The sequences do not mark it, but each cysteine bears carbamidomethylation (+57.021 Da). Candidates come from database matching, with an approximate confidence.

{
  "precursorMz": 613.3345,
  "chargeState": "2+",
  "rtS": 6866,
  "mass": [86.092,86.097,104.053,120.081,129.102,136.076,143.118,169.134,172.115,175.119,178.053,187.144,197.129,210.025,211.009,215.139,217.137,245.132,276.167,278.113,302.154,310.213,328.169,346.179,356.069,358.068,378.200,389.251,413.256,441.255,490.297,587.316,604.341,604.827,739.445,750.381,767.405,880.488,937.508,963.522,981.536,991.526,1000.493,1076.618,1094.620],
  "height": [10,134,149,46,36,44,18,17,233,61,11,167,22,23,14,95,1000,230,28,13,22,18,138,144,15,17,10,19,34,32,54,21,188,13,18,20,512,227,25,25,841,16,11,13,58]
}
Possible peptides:
1. MITLYNTLTR: 99%
Modified residues: none
Formula: C54H92N14O16S
Theoretical neutral mass: 1224.6536 Da
Precursor mass error: +0.7 ppm
Explained intensity: 88%
Bond coverage: 9 of 9
Species: Staphylococcus aureus
Order not shown by the fragments: none
Fragment ions:
217.14	a2
981.54	y8
767.41	y6
245.13	b2
880.49	y7
604.34	y5
187.14	internal IT-CO
104.05	immonium M
346.18	b3
328.17	b3-H2O
86.10	immonium L/I
215.14	internal IT
175.12	y1
1094.62	y9
490.30	y4
136.08	immonium Y
441.26	b4-H2O
276.17	y2
963.52	y8-H2O
197.13	internal IT-H2O
587.32	y5-NH3
750.38	y6-NH3
389.25	y3
604.83	parent-NH3 2+
278.11	internal YN
1076.62	y9-H2O
378.20	internal TLY

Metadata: Organism: Staphylococcus aureus. Digested with trypsin.